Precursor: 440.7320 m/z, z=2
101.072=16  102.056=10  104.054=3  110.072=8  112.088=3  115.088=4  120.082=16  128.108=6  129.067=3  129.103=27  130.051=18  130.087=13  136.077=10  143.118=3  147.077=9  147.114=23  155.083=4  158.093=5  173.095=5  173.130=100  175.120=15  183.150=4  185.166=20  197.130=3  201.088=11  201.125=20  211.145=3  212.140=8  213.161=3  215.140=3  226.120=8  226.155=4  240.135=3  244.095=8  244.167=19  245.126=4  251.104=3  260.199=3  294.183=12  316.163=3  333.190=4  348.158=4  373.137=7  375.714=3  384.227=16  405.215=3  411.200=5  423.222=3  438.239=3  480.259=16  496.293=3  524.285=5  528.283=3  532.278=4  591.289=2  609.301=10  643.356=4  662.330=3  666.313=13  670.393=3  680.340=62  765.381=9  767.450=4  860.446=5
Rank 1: TVAEFASR
Assignment confidence: almost certain
PTMs: none; Formula: C38H61N11O13; Theoretical neutral mass: 879.4450 Da; Backbone bonds with an ion: 5 of 7; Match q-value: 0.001; Neutral mass: 879.449 Da; Cleavage: one end was not made by the enzyme
Interpreted peaks:
  102.056 immonium E
  112.088 immonium R-NH3
  120.082 immonium F
  158.093 y1-NH3
  173.130 a2
  175.120 y1
  201.088 internal AE
  201.125 b2
  244.167 a3
  245.126 y2-NH3
  316.163 y3-NH3
  333.190 y3
  348.158 internal AEF
  480.259 y4
  591.289 y5-H2O
  609.301 y5
  662.330 y6-H2O
  680.340 y6

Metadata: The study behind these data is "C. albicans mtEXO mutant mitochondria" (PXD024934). Sample from Candida albicans. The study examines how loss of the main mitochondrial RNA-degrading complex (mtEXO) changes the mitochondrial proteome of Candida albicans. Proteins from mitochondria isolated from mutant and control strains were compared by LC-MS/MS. Digestion enzyme: trypsin. MS2 spectra: HCD, acquired on LTQ Orbitrap Elite.